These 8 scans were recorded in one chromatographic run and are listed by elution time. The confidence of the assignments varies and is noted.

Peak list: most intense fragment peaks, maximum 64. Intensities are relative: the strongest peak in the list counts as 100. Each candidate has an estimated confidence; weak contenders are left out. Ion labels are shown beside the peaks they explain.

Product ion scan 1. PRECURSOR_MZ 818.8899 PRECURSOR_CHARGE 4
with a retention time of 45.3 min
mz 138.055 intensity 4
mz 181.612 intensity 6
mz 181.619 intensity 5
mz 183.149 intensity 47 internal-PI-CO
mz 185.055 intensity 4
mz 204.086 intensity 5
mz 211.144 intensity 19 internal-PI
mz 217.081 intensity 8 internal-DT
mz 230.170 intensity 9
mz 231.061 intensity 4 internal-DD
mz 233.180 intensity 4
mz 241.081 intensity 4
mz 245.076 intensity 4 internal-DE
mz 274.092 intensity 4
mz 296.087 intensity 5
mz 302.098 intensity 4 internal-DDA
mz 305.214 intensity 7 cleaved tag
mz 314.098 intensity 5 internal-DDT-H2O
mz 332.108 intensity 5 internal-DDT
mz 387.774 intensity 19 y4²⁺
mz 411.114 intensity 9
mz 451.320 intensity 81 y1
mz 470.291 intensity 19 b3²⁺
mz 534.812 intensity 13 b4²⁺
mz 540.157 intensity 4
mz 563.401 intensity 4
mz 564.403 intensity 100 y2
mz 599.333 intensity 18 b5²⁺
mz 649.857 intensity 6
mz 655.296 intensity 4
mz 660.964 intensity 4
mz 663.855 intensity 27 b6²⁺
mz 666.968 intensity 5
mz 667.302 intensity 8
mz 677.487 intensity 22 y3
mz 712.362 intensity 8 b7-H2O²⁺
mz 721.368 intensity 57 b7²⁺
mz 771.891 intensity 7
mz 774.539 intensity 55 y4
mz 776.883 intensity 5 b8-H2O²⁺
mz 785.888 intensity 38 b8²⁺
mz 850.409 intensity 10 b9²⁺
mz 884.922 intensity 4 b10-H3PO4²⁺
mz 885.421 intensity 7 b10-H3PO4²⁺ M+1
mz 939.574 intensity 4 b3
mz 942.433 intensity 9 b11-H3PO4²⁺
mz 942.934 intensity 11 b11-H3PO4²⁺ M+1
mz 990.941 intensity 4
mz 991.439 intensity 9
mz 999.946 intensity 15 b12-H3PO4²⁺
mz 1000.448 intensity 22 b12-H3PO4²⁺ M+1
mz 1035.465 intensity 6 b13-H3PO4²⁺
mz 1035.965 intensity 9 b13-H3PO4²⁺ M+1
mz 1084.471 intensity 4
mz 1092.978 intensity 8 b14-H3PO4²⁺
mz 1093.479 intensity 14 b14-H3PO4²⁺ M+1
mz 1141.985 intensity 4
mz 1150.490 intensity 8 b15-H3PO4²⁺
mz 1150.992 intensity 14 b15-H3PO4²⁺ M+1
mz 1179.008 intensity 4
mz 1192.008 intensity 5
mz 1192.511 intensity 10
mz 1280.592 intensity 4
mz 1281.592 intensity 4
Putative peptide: [TMTpro]-SK[TMTpro]DEEEDEES[Phospho]DDADDTPILK[TMTpro] (prob. 0.99)
Modifications: a TMTpro tag on the N-terminus, a TMTpro tag on K2, phosphorylation on S10 and a TMTpro tag on K20
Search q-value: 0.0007
Precursor neutral mass: 3271.530 Da

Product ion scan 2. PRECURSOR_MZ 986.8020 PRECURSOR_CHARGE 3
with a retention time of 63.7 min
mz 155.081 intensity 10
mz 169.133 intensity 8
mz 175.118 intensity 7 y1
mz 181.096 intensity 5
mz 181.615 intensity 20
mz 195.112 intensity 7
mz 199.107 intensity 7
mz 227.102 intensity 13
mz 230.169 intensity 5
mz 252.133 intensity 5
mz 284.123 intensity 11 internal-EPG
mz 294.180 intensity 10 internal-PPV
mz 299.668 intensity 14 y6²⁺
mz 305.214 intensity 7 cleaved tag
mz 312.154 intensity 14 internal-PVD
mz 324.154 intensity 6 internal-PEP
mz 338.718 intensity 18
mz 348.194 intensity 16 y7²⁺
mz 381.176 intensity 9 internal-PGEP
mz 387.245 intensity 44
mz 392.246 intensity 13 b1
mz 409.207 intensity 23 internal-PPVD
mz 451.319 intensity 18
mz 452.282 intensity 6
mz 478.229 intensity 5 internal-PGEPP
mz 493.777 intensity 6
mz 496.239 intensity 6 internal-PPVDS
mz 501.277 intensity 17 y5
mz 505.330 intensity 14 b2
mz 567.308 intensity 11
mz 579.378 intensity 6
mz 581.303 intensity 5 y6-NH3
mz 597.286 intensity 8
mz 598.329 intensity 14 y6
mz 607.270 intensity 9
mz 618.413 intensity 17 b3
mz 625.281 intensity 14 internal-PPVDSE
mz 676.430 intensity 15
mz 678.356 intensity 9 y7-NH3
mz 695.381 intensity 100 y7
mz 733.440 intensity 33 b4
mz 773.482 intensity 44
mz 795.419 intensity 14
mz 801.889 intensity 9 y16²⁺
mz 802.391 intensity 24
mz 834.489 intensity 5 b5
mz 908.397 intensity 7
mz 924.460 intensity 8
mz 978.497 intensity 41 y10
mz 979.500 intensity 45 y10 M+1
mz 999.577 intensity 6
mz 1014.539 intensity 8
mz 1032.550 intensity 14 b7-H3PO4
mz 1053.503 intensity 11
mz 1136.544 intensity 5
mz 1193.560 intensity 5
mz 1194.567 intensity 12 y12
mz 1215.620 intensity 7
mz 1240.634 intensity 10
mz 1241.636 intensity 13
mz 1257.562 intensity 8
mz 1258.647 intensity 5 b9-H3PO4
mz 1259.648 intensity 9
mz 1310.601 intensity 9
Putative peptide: [TMTpro]-SLLDTS[Phospho]EPEPPVDSEPGEPPPASAR (prob. 0.95)
Modifications: a TMTpro tag on the N-terminus and phosphorylation on S6
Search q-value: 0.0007
Precursor neutral mass: 2957.384 Da

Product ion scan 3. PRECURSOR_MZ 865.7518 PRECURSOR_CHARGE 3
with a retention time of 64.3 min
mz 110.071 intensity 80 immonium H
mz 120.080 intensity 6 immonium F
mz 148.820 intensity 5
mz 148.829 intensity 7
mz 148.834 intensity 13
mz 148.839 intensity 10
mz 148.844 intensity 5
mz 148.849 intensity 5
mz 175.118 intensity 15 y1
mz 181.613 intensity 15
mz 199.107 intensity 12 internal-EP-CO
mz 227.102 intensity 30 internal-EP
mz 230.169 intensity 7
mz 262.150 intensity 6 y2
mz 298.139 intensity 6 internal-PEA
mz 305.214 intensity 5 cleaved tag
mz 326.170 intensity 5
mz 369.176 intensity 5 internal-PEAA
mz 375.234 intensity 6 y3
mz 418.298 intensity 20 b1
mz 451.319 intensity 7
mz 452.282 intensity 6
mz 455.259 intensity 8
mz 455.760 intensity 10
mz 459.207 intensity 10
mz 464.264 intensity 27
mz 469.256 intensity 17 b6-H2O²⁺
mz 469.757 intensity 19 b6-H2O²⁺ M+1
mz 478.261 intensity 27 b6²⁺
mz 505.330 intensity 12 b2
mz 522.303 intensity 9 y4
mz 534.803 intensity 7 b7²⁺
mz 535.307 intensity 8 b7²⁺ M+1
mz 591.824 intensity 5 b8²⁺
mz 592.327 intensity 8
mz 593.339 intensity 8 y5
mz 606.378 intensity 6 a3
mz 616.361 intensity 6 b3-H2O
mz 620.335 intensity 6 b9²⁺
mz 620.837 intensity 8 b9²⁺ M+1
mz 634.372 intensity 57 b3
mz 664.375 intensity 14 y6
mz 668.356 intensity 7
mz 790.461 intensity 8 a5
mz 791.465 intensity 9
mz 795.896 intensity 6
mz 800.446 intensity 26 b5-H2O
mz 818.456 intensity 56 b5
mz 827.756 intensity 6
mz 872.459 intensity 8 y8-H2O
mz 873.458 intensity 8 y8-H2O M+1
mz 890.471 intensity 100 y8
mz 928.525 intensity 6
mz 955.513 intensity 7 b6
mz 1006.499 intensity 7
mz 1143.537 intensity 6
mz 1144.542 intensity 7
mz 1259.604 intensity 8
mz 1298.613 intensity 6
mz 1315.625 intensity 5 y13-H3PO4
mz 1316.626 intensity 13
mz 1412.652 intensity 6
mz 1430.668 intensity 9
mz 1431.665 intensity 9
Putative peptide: [TMTpro]-LSEPSHLNGPSS[Phospho]DPEAAFLSR (prob. 0.60); or [TMTpro]-LSEPSHLNGPS[Phospho]SDPEAAFLSR (prob. 0.40)
Precursor neutral mass: 2594.234 Da

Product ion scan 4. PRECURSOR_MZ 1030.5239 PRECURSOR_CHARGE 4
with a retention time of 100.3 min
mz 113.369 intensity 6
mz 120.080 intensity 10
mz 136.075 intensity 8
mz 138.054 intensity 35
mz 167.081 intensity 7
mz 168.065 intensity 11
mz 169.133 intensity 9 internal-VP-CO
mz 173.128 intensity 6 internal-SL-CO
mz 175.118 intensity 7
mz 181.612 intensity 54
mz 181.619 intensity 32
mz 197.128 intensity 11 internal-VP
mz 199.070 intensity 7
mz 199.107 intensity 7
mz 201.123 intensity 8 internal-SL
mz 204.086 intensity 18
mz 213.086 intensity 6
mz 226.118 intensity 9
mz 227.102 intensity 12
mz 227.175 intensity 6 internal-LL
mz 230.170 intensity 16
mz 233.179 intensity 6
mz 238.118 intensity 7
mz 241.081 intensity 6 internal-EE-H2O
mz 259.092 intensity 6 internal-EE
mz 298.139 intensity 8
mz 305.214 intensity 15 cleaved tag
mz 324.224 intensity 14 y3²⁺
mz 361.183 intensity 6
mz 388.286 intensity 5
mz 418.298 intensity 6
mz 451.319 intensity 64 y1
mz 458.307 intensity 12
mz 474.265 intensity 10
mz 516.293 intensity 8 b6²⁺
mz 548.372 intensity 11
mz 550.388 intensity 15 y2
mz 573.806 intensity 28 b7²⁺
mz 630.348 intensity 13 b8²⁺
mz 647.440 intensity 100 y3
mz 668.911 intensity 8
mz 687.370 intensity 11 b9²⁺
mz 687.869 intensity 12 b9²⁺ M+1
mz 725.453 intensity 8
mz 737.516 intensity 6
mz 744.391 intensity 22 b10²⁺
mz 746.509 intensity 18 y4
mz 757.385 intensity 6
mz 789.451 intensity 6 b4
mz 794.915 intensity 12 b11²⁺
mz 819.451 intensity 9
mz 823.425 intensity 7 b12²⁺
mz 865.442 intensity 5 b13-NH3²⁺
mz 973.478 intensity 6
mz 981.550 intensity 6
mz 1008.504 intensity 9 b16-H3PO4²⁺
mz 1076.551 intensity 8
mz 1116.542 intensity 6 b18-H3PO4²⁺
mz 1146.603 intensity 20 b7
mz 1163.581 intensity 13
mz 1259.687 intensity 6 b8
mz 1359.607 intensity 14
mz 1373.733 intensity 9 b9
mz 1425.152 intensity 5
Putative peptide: [TMTpro]-RAEQIEDINNTGTES[Phospho]ASEEGDDSLLITVVPVK[TMTpro] picked at isotope +1 (prob. 0.45); or [TMTpro]-RAEQIEDINNTGT[Phospho]ESASEEGDDSLLITVVPVK[TMTpro] picked at isotope +1 (prob. 0.20); or [TMTpro]-RAEQIEDINNTGTESAS[Phospho]EEGDDSLLITVVPVK[TMTpro] picked at isotope +1 (prob. 0.10); or [TMTpro]-RAEQIEDINNTGTESASEEGDDSLLIT[Phospho]VVPVK[TMTpro] picked at isotope +1 (prob. 0.05); or something unlisted (prob. 0.20)
Precursor neutral mass: 4118.066 Da (M+1 peak)

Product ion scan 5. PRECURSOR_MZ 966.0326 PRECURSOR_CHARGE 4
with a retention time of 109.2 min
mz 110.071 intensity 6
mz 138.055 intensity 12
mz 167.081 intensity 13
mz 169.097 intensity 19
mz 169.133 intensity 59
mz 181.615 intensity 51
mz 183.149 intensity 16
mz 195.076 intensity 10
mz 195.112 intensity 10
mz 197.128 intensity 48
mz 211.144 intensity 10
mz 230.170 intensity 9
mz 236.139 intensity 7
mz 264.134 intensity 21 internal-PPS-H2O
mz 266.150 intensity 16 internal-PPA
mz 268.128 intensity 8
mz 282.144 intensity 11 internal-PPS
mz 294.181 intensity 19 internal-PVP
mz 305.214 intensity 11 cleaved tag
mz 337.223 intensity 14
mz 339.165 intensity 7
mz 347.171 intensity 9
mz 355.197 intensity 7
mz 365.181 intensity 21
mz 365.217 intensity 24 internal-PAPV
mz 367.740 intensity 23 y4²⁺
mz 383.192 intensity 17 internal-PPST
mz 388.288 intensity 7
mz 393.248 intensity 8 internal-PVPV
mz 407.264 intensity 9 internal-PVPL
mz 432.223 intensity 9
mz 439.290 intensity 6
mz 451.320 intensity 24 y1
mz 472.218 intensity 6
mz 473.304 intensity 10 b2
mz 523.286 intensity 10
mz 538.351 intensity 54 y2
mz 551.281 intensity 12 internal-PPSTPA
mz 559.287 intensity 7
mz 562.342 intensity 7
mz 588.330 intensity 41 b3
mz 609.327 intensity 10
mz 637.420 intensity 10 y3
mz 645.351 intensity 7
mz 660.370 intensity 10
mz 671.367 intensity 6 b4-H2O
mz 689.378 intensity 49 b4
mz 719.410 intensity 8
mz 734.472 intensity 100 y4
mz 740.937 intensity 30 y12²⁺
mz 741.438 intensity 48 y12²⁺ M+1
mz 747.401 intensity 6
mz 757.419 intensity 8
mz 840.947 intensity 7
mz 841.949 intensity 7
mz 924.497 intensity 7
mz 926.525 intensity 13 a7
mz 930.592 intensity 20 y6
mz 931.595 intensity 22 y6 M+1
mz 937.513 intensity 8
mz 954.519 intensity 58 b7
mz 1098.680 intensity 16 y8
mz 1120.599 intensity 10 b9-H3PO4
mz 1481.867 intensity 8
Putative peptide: [TMTpro]-PADTPPAPS[Phospho]PPPTPAPVPVPLPPSTPAPVPVSK[TMTpro] (prob. 0.85); or something unlisted (prob. 0.15)
Modifications: a TMTpro tag on the N-terminus, phosphorylation on S9 and a TMTpro tag on K33
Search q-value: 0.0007
Precursor neutral mass: 3860.101 Da

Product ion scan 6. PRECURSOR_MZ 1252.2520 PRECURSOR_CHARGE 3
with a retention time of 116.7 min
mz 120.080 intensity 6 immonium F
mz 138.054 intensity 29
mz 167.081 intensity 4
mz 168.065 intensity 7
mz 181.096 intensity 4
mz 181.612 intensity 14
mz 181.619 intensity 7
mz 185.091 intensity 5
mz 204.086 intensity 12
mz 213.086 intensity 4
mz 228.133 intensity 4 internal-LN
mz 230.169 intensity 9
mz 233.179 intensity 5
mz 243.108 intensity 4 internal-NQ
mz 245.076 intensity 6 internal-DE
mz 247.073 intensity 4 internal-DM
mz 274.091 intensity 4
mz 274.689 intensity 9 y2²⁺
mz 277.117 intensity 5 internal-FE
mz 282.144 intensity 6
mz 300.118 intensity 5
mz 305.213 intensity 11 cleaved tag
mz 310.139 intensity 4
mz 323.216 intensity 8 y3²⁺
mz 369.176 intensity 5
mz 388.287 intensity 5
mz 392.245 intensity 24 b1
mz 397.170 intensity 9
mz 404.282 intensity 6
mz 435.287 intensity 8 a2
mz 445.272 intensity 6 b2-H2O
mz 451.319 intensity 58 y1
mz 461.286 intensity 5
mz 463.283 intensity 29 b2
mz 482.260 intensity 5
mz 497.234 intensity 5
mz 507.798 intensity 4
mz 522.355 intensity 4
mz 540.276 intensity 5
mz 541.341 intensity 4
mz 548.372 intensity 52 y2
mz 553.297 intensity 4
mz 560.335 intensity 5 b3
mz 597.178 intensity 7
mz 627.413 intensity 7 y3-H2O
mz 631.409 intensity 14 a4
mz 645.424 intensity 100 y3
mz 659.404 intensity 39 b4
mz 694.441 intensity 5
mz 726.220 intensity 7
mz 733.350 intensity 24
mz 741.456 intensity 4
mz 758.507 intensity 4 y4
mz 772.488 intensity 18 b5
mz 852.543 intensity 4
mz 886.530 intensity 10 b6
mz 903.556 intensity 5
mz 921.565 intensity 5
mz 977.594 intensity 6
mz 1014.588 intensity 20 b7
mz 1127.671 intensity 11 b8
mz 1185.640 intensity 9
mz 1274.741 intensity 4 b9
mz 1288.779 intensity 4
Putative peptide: [TMTpro]-SAPVLNQIFEEGES[Phospho]DDEFDMDENLPPK[TMTpro] picked at isotope +1 (prob. 0.98)
Modifications: a TMTpro tag on the N-terminus, phosphorylation on S14 and a TMTpro tag on K27
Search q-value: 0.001
Precursor neutral mass: 3753.734 Da (M+1 peak)

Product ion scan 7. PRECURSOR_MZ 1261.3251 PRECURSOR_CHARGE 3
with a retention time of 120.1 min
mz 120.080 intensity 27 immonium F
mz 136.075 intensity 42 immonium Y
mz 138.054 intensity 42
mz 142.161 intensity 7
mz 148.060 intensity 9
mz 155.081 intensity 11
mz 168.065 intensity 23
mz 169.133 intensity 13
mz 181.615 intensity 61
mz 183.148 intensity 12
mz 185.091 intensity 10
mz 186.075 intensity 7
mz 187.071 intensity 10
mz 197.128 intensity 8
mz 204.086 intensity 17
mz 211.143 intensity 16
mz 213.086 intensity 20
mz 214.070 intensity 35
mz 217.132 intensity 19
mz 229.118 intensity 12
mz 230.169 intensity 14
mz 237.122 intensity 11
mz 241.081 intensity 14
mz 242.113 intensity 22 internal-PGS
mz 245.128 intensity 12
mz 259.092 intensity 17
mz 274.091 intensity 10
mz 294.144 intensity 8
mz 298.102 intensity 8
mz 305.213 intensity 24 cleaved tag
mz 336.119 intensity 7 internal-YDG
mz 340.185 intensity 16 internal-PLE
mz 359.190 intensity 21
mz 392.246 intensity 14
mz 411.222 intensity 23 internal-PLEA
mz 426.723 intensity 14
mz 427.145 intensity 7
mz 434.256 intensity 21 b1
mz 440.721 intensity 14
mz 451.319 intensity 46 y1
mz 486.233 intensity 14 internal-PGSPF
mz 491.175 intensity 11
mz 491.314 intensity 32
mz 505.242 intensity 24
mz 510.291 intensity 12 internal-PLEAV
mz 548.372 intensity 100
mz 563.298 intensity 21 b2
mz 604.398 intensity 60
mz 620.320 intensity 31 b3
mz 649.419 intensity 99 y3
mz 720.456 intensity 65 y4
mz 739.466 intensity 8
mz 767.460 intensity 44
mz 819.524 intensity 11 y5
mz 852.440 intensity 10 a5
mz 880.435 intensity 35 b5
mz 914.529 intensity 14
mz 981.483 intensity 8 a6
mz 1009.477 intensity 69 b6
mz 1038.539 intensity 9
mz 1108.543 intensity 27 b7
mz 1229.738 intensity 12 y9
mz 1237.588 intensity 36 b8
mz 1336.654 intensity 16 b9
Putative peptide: [TMTpro]-EEGPYEVEVTYDGVPVPGSPFPLEAVAPTK[TMTpro] (prob. 0.90)
Modifications: a TMTpro tag on the N-terminus and a TMTpro tag on K30
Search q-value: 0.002
Precursor neutral mass: 3780.953 Da

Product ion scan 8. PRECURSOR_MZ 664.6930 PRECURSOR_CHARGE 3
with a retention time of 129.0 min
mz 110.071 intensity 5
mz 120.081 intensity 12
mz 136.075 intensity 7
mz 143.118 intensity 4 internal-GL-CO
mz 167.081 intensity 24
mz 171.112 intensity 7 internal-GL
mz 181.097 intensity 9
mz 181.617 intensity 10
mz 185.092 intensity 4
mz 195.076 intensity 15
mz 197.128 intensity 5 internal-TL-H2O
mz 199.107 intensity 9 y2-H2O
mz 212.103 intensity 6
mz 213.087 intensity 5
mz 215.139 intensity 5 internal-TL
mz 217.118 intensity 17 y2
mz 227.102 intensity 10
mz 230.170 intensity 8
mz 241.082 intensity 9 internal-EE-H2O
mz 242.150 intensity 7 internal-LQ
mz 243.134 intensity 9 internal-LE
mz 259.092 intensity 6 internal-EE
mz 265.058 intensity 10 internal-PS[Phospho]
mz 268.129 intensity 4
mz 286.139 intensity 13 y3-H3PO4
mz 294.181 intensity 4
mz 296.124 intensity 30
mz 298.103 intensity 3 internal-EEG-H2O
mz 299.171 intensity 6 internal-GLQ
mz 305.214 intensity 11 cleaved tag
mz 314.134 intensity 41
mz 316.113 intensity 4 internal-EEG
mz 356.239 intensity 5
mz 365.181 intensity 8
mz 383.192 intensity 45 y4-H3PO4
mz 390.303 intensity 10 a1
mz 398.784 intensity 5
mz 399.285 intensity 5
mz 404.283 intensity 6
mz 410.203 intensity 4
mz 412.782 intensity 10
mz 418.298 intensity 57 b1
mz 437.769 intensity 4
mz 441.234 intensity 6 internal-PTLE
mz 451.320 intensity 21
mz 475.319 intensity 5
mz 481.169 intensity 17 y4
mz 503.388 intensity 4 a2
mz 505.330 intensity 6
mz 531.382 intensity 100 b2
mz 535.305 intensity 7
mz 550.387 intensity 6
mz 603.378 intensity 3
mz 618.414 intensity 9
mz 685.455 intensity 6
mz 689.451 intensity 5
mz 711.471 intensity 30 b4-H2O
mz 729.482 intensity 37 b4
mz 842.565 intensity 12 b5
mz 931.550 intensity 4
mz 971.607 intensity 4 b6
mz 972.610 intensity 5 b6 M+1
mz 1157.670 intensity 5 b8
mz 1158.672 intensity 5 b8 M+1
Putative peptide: [TMTpro]-IIPTLEEGLQLPS[Phospho]PT (prob. 0.99)
Modifications: a TMTpro tag on the N-terminus and phosphorylation on S13
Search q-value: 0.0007
Precursor neutral mass: 1991.057 Da

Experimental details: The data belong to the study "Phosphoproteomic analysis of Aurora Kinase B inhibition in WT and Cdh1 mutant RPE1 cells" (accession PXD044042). The sample under study is from Homo sapiens. The study asks how inhibition of Aurora kinase B with barasertib changes protein phosphorylation in wild-type and Cdh1 mutant RPE1 cells. Conditions were multiplexed with TMT16 labelling, and phosphopeptides were enriched and analysed; both runs hold the pooled labelled mix. Conditions of this sample: strain: RPE1; material: cells; tmt mix: wild type and Cdh1 mutant, barasertib and untreated. The protein sample was treated with trypsin for digestion. MS/MS on Orbitrap Eclipse, fragmentation by HCD.